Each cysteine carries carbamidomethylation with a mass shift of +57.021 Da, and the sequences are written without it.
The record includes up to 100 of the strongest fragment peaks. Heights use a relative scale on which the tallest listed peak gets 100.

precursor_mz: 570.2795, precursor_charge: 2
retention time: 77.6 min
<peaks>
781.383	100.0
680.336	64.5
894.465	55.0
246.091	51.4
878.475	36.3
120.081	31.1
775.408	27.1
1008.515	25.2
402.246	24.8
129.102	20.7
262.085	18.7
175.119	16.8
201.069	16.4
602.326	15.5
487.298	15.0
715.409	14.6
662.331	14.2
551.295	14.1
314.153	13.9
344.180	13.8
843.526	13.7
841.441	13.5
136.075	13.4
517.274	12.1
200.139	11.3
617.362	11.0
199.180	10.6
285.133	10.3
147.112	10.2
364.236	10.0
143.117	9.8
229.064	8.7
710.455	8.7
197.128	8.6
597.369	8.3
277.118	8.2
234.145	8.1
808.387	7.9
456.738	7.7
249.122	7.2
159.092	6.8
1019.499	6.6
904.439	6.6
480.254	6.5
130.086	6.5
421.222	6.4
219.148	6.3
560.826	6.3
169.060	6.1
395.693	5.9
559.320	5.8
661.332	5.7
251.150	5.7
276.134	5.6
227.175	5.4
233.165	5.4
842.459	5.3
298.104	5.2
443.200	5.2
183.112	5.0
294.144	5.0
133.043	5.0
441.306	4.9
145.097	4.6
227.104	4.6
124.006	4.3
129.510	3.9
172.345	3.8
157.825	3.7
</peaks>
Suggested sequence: MNITYDNLR
Certainty: confident
Formula: C48H78N14O16S; Calculated mass: 1138.5441 Da; Precursor mass error: +0.3 ppm; Source protein: E3 ubiquitin-protein ligase listerin (LTN1, O94822); Neutral mass: 1138.544 Da; Order not fixed by the main ion series: N7-L8
Ions assigned: 781.383 is y6+, 680.336 is y5+, 894.465 is y7+, 246.091 is b2+, 1008.515 is y8+, 402.246 is y3+, 175.119 is y1+, 662.331 is y5-H2O+, 136.075 is imm(Y), 517.274 is y4+, 229.064 is b2-NH3+, 443.200 is b4-NH3+

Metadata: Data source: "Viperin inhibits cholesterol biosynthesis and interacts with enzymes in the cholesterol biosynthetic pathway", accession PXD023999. Sample source (organism): Homo sapiens. The study asks how the antiviral protein viperin affects cholesterol biosynthesis and which proteins it binds. FLAG-tagged viperin or empty vector was expressed in HEK293T cells, and anti-FLAG immunoprecipitates were analysed by label-free proteomics in triplicate to define the viperin interactome. The sample: strain: HEK293T; material: cells; genotype: 3x-FLAG-viperin overexpression; treatment: anti-FLAG pull-down; extract: anti-FLAG immunoprecipitation. The enzyme used for digestion was trypsin. Tandem mass spectra were obtained on Orbitrap Fusion by means of HCD fragmentation.